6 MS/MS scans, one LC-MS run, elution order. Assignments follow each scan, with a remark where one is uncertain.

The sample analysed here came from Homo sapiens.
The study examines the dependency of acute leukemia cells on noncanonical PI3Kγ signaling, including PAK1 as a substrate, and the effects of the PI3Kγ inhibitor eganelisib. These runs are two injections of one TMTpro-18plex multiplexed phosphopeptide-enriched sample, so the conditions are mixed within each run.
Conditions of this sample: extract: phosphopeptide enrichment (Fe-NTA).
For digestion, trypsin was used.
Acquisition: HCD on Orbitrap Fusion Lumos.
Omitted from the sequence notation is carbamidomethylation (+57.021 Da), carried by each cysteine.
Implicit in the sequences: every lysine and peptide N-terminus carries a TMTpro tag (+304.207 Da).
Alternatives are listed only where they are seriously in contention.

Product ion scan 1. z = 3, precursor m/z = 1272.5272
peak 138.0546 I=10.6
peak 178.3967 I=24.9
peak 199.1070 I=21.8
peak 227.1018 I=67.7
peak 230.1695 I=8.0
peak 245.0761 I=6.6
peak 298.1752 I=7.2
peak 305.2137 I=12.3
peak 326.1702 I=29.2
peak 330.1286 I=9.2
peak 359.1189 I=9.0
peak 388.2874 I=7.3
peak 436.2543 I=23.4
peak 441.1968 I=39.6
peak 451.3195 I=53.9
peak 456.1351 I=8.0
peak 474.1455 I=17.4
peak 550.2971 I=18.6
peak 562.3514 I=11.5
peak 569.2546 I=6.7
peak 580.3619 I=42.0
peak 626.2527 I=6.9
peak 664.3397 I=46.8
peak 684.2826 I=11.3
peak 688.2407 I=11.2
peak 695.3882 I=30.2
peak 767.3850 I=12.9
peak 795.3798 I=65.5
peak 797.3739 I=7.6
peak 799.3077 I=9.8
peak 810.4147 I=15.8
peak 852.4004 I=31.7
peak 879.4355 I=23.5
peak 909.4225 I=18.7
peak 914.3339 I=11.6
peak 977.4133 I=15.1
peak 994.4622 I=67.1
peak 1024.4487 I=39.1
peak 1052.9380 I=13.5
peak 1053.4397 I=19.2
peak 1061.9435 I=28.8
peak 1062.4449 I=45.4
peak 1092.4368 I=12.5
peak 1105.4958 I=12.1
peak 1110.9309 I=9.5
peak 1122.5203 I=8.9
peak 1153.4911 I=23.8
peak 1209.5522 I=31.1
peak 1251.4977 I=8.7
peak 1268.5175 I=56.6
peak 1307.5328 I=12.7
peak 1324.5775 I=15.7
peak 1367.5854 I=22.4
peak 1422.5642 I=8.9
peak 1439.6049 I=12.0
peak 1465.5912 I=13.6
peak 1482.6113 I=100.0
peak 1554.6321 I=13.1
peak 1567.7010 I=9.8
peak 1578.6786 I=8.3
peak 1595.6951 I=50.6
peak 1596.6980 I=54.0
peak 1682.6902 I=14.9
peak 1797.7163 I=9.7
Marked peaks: y1 +K 451.3195 | y2 +E 580.3619 | y3 +D 695.3882 | y4 +D 810.4147 | y5 +S[Phospho] 977.4133 | y6 +D 1092.4368 | y8 +SQ 1307.5328 | y9 +D 1422.5642 | y17^2 1110.9309 | b1 +M 436.2543 | b2 +N 550.2971 | b3 +N 664.3397 | b4 +M 795.3798 | b5 +G 852.4004 | b6 +G 909.4225 | b7 +D 1024.4487 | b8 +E 1153.4911 | b9 +D 1268.5175 | b10 +V 1367.5854 | b11 +D 1482.6113 | b12 +L 1595.6951 | y2-H2O 562.3514 | y5-H3PO4 879.4355 | y6-H3PO4 994.4622 | y7-H3PO4 1122.5203 | y8-H3PO4 1209.5522 | y9-H3PO4 1324.5775 | y10-H3PO4 1439.6049 | y11-H3PO4 1554.6321 | y13-H3PO4 1682.6902 | y14-H3PO4 1797.7163 | y17-H3PO4^2 1061.9435 | b9-NH3 1251.4977 | b11-NH3 1465.5912 | b12-NH3 1578.6786 | a4 767.3850 | a12 1567.7010 | PE-CO internal 199.1070 | PE internal 227.1018 | DE internal 245.0761 | DLP internal 326.1702 | DVD internal 330.1286 | GGDE internal 359.1189 | PEVD internal 441.1968 | PEVDGA internal 569.2546 | whole tag 305.2137 | y17-H3PO4^2+i 1062.4449 | b12+i 1596.6980
Proposed peptide: MNNMGGDEDVDLPEVDGADDDSQDS[Phospho]DDEK (0.99)

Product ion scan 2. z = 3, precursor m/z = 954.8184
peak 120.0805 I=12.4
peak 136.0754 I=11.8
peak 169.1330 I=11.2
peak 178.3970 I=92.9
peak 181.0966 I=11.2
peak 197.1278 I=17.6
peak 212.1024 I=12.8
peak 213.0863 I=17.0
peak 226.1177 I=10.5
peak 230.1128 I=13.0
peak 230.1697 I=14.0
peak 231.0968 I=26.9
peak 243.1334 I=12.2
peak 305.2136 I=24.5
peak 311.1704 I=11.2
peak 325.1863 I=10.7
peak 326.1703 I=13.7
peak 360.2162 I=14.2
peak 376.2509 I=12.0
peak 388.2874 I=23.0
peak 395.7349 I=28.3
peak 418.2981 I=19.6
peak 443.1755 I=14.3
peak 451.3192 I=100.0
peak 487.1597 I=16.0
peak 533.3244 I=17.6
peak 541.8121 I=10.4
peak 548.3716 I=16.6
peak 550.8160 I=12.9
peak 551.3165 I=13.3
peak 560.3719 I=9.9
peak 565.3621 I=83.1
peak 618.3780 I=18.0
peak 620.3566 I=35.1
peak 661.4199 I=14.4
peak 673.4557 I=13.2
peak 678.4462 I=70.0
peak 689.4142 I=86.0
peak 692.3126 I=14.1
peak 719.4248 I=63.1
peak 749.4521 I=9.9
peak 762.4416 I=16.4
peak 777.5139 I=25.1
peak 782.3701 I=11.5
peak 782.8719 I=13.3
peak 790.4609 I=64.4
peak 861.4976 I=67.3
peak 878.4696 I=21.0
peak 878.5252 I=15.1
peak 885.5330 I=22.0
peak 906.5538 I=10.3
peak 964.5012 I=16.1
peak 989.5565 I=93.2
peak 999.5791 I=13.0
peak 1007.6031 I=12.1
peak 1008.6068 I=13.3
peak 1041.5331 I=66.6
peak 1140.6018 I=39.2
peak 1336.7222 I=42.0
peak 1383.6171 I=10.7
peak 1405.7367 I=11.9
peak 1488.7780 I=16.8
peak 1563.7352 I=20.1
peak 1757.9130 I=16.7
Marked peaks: y8 878.4696 | y9 +Y 1041.5331 | y10 +V 1140.6018 | y12 +PV 1336.7222 | b1 +I 418.2981 | b2 +D 533.3244 | b3 +S 620.3566 | b4 +V 719.4248 | b5 +A 790.4609 | b6 +A 861.4976 | b7 +Q 989.5565 | y13-H3PO4 1405.7367 | Imm-F 120.0805 | Imm-Y 136.0754 | whole tag 305.2136
Proposed peptide: IDSVAAQPTATS[Phospho]PVVYTRPAISSF (0.80); alternatively IDSVAAQPT[Phospho]ATSPVVYTRPAISSF (0.05)
The doubt is over which residue is modified.

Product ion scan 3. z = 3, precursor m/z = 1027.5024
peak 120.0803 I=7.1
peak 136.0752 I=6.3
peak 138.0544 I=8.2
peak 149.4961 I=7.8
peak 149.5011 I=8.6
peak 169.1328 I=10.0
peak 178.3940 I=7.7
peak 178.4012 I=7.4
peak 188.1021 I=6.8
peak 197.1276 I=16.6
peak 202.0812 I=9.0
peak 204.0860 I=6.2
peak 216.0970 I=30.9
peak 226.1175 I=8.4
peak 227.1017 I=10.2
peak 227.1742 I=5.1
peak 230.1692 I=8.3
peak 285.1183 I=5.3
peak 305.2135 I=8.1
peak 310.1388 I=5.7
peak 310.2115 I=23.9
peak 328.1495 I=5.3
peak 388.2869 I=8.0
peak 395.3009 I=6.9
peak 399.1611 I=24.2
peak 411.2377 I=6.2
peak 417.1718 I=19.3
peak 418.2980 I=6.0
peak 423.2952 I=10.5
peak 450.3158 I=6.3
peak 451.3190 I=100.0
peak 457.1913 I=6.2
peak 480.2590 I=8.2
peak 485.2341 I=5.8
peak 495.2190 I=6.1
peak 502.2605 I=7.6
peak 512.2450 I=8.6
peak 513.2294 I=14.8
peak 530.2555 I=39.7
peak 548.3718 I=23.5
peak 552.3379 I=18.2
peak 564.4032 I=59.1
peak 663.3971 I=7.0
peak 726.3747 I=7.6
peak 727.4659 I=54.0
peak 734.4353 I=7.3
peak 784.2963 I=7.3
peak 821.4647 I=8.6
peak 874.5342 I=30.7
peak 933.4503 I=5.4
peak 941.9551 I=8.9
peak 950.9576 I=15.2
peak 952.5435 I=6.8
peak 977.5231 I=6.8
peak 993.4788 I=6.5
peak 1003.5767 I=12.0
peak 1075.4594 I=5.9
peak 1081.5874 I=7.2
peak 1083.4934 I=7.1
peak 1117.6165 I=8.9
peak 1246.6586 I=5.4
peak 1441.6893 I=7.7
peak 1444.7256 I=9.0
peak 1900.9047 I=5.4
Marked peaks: b4 663.3971 | b5 +A 734.4353 | b6 +S 821.4647 | y10-CH4SO 1075.4594 | y14-CH4SO 1441.6893 | b8-H3PO4 977.5231 | whole tag 305.2135
Proposed peptide: SSLAASS[Phospho]SLSSIVGPLVEM[Oxidation]NTGEAESR with an M+1 precursor (0.30); alternatively SSLAASSS[Phospho]LSSIVGPLVEM[Oxidation]NTGEAESR with an M+1 precursor (0.15); alternatively SSLAASSSLS[Phospho]SIVGPLVEM[Oxidation]NTGEAESR with an M+1 precursor (0.05)
The doubt is over which residue is modified.

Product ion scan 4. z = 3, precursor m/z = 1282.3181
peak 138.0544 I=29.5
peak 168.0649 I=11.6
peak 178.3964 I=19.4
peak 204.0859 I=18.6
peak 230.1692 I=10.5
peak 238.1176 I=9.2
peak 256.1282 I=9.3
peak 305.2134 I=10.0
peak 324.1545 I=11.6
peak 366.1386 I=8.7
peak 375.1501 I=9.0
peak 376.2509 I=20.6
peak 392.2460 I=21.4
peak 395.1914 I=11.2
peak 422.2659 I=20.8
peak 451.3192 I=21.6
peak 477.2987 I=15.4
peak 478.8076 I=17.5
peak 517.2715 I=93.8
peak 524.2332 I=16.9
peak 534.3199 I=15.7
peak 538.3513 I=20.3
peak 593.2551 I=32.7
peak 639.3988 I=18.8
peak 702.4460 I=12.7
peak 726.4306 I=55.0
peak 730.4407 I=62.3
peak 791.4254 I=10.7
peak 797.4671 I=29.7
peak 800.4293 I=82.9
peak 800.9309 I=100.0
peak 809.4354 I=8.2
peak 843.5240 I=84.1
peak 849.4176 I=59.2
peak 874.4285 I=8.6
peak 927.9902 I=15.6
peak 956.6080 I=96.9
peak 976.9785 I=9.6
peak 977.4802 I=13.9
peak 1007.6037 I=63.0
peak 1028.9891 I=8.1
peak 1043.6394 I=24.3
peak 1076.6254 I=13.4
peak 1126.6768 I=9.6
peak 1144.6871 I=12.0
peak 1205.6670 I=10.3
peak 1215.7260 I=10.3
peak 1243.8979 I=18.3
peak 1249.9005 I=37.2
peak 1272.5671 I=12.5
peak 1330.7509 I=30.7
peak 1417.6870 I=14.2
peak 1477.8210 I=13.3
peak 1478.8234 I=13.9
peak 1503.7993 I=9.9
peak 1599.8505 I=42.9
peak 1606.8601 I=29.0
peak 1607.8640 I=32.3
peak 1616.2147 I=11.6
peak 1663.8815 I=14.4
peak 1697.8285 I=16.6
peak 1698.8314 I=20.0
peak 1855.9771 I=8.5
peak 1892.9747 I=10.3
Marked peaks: y1 +K 451.3192 | y2 +S 538.3513 | y3 +T 639.3988 | y4 +S 726.4306 | y5 +A 797.4671 | y7 +PL 1007.6037 | y13 1697.8285 | y13^2 849.4176 | y16^2 +PSA 976.9785 | b1 +A 376.2509 | b2 +T 477.2987 | b3 +G 534.3199 | b5 +PV 730.4407 | b6 +L 843.5240 | b7 +I 956.6080 | b8 +S 1043.6394 | b9 +T 1144.6871 | b10 +A 1215.7260 | b11 +D 1330.7509 | b12 +F 1477.8210 | b13 +E 1606.8601 | b14 +G 1663.8815 | y8-H3PO4 1076.6254 | y9-H3PO4 1205.6670 | y13-H3PO4 1599.8505 | y13-H3PO4^2 800.4293 | y16-H3PO4^2 927.9902 | b9-H2O 1126.6768 | a5 702.4460 | TGP-H2O internal 238.1176 | TGP internal 256.1282 | PPE internal 324.1545 | STAD internal 375.1501 | APPE internal 395.1914 | PPEAE internal 524.2332 | whole tag 305.2134 | y13-H3PO4^2+i 800.9309 | y16^2+i 977.4802 | b12+i 1478.8234 | b13+i 1607.8640 | y13+i 1698.8314
Proposed peptide: ATGPVLISTADFEGPMPSAPPEAES[Phospho]PLASTSK with an M+1 precursor (0.99)

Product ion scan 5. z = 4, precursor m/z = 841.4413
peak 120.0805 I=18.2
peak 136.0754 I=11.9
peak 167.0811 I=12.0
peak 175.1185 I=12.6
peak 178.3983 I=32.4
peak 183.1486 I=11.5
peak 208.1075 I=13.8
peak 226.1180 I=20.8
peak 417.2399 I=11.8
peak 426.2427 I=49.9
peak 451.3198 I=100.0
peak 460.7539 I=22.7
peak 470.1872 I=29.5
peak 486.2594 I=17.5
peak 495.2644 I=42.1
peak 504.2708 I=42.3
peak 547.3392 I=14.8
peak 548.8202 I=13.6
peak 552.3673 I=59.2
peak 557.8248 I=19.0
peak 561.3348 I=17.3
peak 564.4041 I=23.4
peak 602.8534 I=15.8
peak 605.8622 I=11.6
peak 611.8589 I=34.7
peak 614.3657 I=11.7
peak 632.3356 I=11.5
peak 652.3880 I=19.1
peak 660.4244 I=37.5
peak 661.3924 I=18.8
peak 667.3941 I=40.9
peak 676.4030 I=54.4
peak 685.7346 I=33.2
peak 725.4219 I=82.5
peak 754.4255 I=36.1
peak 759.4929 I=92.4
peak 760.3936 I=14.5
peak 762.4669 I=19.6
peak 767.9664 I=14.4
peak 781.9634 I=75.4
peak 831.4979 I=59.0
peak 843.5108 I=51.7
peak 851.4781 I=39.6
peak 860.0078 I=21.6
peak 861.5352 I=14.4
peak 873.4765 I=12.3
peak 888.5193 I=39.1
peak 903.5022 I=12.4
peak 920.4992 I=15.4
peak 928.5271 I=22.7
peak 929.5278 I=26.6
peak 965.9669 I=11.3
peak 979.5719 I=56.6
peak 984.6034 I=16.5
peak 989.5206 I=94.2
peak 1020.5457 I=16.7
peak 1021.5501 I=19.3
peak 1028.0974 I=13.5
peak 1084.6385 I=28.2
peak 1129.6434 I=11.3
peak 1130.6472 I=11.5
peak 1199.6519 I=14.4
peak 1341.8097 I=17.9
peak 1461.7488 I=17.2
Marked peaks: y1 +K 451.3198 | y2 +T 552.3673 | y3 +D 667.3941 | y4 +S 754.4255 | y5 +P 851.4781 | y5^2 426.2427 | b2 +EL 547.3392 | b3 +L 660.4244 | b4 +V 759.4929 | b10^2 760.3936 | y5-H2O^2 417.2399 | y6-H3PO4 920.4992 | y6-H3PO4^2 460.7539 | y7-H3PO4^2 504.2708
Proposed peptide: ELLVS[Phospho]QHTVQLVGGLSPLSS[Phospho]PSDTK with an M+2 precursor (0.80); alternatively ELLVSQHT[Phospho]VQLVGGLSPLSS[Phospho]PSDTK with an M+2 precursor (0.05)
The doubt is over which residue is modified.

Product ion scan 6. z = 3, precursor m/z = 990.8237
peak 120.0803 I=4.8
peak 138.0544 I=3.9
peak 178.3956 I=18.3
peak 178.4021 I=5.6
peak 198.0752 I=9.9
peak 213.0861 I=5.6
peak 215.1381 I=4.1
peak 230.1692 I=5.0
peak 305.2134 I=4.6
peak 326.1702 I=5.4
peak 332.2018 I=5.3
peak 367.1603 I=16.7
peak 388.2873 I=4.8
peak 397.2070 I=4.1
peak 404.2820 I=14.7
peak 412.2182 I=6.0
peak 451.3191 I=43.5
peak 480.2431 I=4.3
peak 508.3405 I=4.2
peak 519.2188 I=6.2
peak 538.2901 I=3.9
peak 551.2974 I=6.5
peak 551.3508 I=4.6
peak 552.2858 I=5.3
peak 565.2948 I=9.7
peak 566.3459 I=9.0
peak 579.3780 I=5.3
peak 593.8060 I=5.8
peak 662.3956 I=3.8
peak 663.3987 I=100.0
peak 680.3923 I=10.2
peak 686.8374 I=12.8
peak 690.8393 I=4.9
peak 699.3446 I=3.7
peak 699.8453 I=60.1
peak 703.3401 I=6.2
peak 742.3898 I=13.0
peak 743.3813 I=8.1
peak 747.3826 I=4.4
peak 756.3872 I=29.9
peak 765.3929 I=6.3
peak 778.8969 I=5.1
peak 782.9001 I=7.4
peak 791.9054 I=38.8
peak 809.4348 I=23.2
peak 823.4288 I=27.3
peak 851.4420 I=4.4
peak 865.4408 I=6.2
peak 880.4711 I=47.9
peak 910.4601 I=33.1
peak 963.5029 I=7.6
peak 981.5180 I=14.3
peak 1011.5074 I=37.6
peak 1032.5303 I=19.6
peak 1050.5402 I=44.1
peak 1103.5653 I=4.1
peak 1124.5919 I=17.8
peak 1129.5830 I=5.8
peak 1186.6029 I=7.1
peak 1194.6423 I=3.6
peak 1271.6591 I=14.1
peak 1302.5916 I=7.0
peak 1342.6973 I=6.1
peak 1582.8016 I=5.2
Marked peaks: y1 +K 451.3191 | y2 +D 566.3459 | y3 +P 663.3987 | y3^2 332.2018 | y4 +C 823.4288 | y4^2 412.2182 | y5 +S 910.4601 | y6 +T 1011.5074 | y7 +L 1124.5919 | y8 +F 1271.6591 | y9 +A 1342.6973 | b1 +V 404.2820 | b2 +F 551.3508 | b3 +E 680.3923 | b4 +E 809.4348 | b5 +A 880.4711 | b6 +T 981.5180 | b9 +S[Phospho]PG 1302.5916 | b6-H2O 963.5029 | b7-H3PO4 1050.5402 | PD internal 213.0861 | LT internal 215.1381 | PDL internal 326.1702 | PGPD internal 367.1603 | PDLA internal 397.2070 | PGPDL internal 480.2431 | Imm-F 120.0803 | whole tag 305.2134
Proposed peptide: VFEEATS[Phospho]PGPDLAFLTSCPDK with an M+1 precursor (0.99)